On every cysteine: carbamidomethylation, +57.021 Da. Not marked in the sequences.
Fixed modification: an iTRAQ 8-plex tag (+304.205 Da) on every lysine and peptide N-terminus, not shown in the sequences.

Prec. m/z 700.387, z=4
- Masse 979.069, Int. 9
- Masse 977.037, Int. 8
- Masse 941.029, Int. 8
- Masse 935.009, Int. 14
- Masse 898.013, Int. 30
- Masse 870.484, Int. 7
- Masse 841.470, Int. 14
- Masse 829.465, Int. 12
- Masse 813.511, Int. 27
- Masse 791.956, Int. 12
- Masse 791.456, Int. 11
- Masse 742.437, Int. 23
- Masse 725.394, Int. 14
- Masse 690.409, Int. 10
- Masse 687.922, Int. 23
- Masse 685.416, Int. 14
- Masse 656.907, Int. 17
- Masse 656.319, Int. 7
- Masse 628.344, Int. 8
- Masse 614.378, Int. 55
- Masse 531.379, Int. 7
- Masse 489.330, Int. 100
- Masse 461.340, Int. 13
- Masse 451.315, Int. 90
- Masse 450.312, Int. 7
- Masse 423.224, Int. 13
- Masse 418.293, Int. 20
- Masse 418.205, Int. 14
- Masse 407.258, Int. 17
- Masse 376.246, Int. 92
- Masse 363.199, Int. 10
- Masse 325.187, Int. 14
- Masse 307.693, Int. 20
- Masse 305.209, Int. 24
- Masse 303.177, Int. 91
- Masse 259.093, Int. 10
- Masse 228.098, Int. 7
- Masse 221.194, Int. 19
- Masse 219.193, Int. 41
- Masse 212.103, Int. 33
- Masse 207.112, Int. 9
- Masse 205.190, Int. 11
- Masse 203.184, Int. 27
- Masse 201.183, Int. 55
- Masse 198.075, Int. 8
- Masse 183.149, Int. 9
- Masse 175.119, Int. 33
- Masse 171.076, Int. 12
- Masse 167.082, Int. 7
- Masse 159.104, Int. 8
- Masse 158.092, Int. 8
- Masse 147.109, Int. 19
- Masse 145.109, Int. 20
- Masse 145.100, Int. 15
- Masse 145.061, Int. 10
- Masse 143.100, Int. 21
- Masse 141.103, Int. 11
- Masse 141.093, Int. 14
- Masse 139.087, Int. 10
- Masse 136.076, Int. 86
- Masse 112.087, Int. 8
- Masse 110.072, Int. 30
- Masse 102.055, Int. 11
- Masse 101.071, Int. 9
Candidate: AIPNLLVMRPGDGTETSGAYK
Assignment confidence: 0.99
Mods: only the fixed ones | Formula: C109[13C]14H204N32[15N]2O37S | Bond coverage: 12 of 20 | Precursor neutral mass: 2797.519 Da
Ion assignments:
- y1, 451.315
- y2, 614.378
- y2^2, 307.693
- y3, 685.416
- y4, 742.437
- y5, 829.465
- b1, 376.246
- b2, 489.330
- b5, 813.511
- b9^2, 656.907
- b12^2, 791.456
- b14^2, 870.484
- b15^2, 935.009
- a2, 461.340
- internal SG, 145.061
- internal PN, 212.103
- internal IPN, 325.187
- imm E, 102.055
- imm R-NH3, 112.087
- imm Y, 136.076
- whole tag, 305.209
- b12^2 iso1, 791.956

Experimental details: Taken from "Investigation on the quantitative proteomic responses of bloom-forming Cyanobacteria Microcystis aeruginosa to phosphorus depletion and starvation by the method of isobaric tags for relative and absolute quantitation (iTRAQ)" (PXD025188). This sample is of Microcystis aeruginosa origin. The sample: strain: FACHB-905; material: cells; medium: BG-11 with varied phosphorus; time: 7 days; mixed conditions: phosphorus 5.4 mg/L (2 replicates), 0.054 mg/L (3 replicates), 0 mg/L (3 replicates); fraction: SCX fraction 10. The digestion used trypsin. Precursors were fragmented using HCD; instrument: Q Exactive HF.